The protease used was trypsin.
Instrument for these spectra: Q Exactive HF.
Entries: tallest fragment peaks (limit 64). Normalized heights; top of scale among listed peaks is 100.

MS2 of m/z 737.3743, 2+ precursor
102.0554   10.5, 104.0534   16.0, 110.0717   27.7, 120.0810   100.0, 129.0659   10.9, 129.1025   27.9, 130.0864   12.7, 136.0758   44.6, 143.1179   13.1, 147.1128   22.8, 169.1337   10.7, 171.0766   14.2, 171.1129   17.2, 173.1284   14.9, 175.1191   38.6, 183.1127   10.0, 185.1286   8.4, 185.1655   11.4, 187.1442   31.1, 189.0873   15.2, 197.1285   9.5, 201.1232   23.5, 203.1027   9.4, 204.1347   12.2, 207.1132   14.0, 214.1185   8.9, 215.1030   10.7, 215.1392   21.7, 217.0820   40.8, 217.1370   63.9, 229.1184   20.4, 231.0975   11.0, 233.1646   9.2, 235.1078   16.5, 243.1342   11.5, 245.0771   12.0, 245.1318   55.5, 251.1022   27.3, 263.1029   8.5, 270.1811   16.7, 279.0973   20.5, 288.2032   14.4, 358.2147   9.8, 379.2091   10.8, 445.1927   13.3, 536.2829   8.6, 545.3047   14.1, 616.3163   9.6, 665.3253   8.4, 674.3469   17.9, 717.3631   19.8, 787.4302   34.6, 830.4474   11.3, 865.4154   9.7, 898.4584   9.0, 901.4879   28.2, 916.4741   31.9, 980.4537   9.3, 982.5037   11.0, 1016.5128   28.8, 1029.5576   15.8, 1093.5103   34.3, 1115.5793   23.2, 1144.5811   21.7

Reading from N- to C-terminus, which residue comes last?
R, arginine.

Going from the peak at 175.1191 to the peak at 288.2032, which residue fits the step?
The separation is 113.0841, consistent with leucine or isoleucine (L/I) at residue mass 113.0841.

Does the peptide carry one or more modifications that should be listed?
Nope.

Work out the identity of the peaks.
  175.1191 y1 +R
  288.2032 y2 +L
  545.3047 y4 +QE
  674.3469 y5 +E
  787.4302 y6 +I
  916.4741 y7 +E
  1029.5576 y8 +L
  1144.5811 y9 +D
  217.0820 b2 +TD
  445.1927 b4 +LD
  898.4584 y7-18
  189.0873 a2
  102.0554 immonium E

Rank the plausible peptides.
TDLDLEIEQELR (confident, 99%)

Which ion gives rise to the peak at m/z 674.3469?
m/z: 674.3469 | Ion: y5 | Description: the last 5 residues (EQELR), charge 1+

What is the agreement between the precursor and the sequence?
Since the calculated m/z is 737.3752, the error works out to -1.2 ppm.